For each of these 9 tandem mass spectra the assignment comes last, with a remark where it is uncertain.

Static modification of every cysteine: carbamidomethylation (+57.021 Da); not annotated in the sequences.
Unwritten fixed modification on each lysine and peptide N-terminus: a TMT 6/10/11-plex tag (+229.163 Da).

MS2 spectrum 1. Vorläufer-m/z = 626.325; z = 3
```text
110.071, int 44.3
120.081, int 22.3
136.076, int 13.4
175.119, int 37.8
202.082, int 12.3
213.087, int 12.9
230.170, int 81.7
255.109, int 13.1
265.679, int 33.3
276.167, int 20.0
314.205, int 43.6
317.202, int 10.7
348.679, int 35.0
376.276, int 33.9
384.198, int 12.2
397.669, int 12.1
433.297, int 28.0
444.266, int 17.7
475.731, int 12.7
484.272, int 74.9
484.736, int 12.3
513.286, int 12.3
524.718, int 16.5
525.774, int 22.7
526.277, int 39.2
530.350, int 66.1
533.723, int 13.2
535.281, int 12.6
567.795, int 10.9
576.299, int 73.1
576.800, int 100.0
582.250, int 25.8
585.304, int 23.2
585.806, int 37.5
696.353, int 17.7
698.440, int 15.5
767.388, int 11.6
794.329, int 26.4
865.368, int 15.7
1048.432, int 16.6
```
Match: GGGT(ph)PDANSLAPPGK (0.99)
Formula: C72[13C]8H132N19[15N]2O28P
Monoisotopic mass: 1875.9497 Da
Matched peaks:
230.170,whole tag
484.272,b4-H3PO4
530.350,y3
314.205,y4^2
376.276,y1
265.679,y3^2
433.297,y2
794.329,b6
582.250,b4
696.353,b6-H3PO4
1048.432,b9-H2O
865.368,b7
698.440,y5

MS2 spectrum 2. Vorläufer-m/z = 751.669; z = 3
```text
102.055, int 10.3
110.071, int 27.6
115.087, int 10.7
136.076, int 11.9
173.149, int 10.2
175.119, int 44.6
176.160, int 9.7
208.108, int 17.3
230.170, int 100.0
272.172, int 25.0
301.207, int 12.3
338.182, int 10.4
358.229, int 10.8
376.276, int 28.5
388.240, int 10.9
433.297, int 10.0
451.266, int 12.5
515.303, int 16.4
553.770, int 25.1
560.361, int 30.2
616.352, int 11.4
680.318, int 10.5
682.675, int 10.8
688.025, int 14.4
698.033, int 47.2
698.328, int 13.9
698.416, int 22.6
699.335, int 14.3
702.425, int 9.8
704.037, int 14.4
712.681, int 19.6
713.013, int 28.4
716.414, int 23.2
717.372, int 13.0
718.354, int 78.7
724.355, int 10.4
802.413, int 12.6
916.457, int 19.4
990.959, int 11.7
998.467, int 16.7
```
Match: DAVTEGNCS(ph)PVSS(ph)PSK (0.70); else DAVTEGNCS(ph)PVS(ph)SPSK (0.20)
The fragments leave the site open.
Matched peaks, assuming the first:
230.170,whole tag
560.361,y3
376.276,y1
272.172,y3-NH3^2
716.414,y5-H3PO4
916.457,b7
515.303,b3
802.413,b6
616.352,b4
388.240,a2
102.055,immonium E

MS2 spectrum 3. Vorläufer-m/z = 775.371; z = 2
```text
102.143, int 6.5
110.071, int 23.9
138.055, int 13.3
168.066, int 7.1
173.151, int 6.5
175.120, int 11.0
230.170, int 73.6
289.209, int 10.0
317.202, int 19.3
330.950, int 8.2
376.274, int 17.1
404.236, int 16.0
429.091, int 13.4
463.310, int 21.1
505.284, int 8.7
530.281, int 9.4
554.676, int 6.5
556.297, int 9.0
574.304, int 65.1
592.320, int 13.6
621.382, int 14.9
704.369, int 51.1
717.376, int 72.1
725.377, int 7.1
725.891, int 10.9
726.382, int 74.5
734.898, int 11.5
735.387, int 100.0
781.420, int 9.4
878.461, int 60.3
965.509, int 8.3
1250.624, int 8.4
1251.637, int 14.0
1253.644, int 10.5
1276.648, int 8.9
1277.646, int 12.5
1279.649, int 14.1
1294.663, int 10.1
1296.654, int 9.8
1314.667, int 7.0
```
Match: SSTS(ph)PCGTSK (0.98)
Formula: C54[13C]8H107N14[15N]2O25PS
Monoisotopic mass: 1548.7261 Da
Matched peaks:
726.382,precursor-H3PO4^2
230.170,whole tag
574.304,b4-H3PO4
878.461,y6
463.310,y2
317.202,b1
376.274,y1
404.236,b2
621.382,y4
289.209,a1
781.420,y5
505.284,b3

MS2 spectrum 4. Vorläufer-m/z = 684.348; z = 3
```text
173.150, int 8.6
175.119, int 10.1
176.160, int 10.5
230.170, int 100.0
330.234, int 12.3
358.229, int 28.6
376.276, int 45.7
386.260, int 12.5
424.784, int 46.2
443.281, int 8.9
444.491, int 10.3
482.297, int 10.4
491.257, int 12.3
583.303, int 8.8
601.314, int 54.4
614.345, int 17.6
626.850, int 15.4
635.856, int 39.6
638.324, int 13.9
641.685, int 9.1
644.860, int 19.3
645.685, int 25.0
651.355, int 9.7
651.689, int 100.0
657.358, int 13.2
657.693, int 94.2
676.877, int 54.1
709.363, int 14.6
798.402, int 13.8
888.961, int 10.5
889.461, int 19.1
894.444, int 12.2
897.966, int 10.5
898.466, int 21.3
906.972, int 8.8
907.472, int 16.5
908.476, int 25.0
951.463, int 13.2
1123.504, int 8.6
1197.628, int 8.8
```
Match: QSSS(ph)PYEDKDK (0.65); else QS(ph)SSPYEDKDK (0.20); else QSS(ph)SPYEDKDK (0.10)
The fragments leave the site open.
Matched peaks, assuming the first:
230.170,whole tag
651.689,precursor-H3PO4^3
601.314,b4-H3PO4
676.877,y7^2
424.784,y3^2
376.276,y1
358.229,b1
330.234,a1
482.297,y4^2

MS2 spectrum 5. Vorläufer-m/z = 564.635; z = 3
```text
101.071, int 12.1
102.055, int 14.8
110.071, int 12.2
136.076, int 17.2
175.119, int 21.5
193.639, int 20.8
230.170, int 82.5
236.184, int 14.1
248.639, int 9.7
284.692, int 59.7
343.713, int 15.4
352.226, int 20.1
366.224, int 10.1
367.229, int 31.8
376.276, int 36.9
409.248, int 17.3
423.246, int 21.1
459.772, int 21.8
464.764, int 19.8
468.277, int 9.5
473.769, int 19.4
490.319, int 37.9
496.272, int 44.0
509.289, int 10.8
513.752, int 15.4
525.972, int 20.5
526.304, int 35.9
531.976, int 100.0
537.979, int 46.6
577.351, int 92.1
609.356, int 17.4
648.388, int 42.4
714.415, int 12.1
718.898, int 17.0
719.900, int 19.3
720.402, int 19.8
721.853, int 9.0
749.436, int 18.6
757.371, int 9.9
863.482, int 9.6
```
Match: RLS(ph)YNTASNK (0.99)
Formula: C64[13C]8H121N18[15N]2O24P
Monoisotopic mass: 1690.8809 Da
Matched peaks:
531.976,precursor-H3PO4^3
577.351,y3
230.170,whole tag
284.692,b3-H3PO4^2
648.388,y4
490.319,y2
376.276,y1
423.246,b5-H3PO4^2
193.639,b1^2
473.769,b6-H3PO4^2
749.436,y5
136.076,immonium Y
513.752,b6-H2O^2
509.289,b7-H3PO4^2
366.224,b4-H3PO4^2
863.482,y6

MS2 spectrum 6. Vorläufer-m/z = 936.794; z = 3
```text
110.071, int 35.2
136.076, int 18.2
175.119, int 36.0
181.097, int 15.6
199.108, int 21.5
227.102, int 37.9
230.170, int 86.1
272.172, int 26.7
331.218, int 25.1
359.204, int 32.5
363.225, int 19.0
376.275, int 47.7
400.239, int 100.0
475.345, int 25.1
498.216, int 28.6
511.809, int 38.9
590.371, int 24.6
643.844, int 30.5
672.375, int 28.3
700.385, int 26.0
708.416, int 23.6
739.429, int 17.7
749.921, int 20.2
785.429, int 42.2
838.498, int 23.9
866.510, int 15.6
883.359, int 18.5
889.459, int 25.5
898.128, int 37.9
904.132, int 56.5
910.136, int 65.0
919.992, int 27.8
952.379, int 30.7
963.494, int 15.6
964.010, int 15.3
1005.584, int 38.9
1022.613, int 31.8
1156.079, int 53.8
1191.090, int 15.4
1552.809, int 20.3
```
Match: TS(ph)PCQSPTAPEYSAPSLPIRPSR (0.90)
Formula: C115[13C]4H192N32[15N]O41PS
Monoisotopic mass: 2807.3516 Da
Matched peaks:
400.239,b2-H3PO4
230.170,whole tag
904.132,precursor-H3PO4^3
1156.079,y21^2
785.429,y14^2
511.809,y9^2
1005.584,y9-NH3
227.102,PE internal
175.119,y1
359.204,y3
1022.613,y9
952.379,b6-H2O
498.216,b2
672.375,y12^2
919.992,y17^2
331.218,b1
708.416,y6-NH3
199.108,PT internal
1552.809,y14-NH3
363.225,y6^2
883.359,b5
136.076,immonium Y
181.097,PT-H2O internal

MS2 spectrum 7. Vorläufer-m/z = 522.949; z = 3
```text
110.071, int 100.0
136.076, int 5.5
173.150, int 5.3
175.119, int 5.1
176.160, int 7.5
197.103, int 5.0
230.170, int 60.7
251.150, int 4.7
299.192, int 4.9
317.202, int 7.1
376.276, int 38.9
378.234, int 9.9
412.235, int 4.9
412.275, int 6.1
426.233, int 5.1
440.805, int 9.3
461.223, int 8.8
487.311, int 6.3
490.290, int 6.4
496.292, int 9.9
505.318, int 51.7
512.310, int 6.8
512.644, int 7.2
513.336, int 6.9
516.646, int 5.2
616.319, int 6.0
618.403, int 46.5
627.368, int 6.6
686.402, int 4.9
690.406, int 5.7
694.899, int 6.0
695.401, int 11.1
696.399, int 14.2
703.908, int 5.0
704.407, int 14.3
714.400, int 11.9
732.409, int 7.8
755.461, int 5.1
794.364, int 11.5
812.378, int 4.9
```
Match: SLT(ph)NSHLEK (0.65); else S(ph)LTNSHLEK (0.25)
The fragments leave the site open.
Matched peaks, assuming the first:
110.071,immonium H
230.170,whole tag
505.318,y2
618.403,y3
376.276,y1
714.400,b5-H3PO4
794.364,b5-H2O
378.234,y4^2
317.202,b1
627.368,b4-H3PO4
490.290,precursor-H3PO4^3
487.311,y2-H2O
412.275,b2-H2O
426.233,b6-H3PO4^2
755.461,y4
812.378,b5
251.150,HL internal

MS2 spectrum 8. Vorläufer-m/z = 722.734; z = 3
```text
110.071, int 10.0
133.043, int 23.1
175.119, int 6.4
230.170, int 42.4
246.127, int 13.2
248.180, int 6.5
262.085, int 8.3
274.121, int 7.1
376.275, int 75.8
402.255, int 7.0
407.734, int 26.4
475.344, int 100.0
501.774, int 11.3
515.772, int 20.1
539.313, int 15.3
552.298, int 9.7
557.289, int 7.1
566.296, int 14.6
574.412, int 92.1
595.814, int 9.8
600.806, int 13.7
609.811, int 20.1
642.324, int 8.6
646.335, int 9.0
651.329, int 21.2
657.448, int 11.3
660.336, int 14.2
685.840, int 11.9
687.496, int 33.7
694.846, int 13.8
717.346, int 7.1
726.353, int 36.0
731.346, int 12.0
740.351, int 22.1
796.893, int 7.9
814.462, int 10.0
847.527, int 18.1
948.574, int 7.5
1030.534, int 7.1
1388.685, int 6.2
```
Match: IRAEDSETSTCIVVK (0.99)
Formula: C86[13C]8H162N22[15N]2O31S
Monoisotopic mass: 2165.1768 Da
Matched peaks:
475.344,y2
574.412,y3
376.275,y1
230.170,whole tag
687.496,y4
407.734,b5^2
133.043,immonium C(cam)
740.351,b11^2
651.329,b10-H2O^2
609.811,b9^2
515.772,b7^2
847.527,y5
566.296,b8^2
660.336,b10^2
600.806,b9-H2O^2
246.127,CI-CO internal
731.346,b11-H2O^2
814.462,b5
262.085,TC internal
796.893,b12^2
948.574,y6
557.289,b8-H2O^2
274.121,CI internal
1030.534,b7

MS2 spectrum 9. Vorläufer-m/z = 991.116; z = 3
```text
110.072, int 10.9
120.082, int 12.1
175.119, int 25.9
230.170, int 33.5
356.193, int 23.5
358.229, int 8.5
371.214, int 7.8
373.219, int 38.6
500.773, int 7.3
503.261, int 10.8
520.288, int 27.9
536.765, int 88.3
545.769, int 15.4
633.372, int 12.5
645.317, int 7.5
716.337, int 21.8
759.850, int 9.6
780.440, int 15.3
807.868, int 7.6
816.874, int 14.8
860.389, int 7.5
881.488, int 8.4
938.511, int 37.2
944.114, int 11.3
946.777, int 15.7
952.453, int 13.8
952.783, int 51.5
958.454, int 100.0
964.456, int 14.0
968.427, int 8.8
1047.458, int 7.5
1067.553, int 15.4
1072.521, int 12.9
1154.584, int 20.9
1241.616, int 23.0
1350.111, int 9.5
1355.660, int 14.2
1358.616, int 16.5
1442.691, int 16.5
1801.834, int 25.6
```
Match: QGSRES(ph)TDGSTNSNSSEGTFIFPTR (0.45); else QGS(ph)RESTDGSTNSNSSEGTFIFPTR (0.40); else QGSREST(ph)DGSTNSNSSEGTFIFPTR (0.10)
The fragments leave the site open.
Matched peaks, assuming the first:
958.454,precursor-H3PO4^3
536.765,b8-H3PO4^2
373.219,y3
938.511,y8
230.170,whole tag
520.288,y4
175.119,y1
1801.834,y17
356.193,y3-NH3
1241.616,y11
716.337,b12-H3PO4^2
1154.584,y10
1442.691,y13
1067.553,y9
780.440,y6
816.874,b14-H3PO4^2
1355.660,y12
1072.521,b8-H3PO4
633.372,y5
120.082,immonium F
503.261,y4-NH3
759.850,b13-H3PO4^2
1350.111,b24-H3PO4^2
968.427,b17-H3PO4^2
358.229,b1
881.488,y7
860.389,b15-H3PO4^2
1047.458,b19-H3PO4^2

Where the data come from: Species sampled: Rattus norvegicus. Proteins were digested with trypsin. The spectra were recorded on LTQ Orbitrap Elite.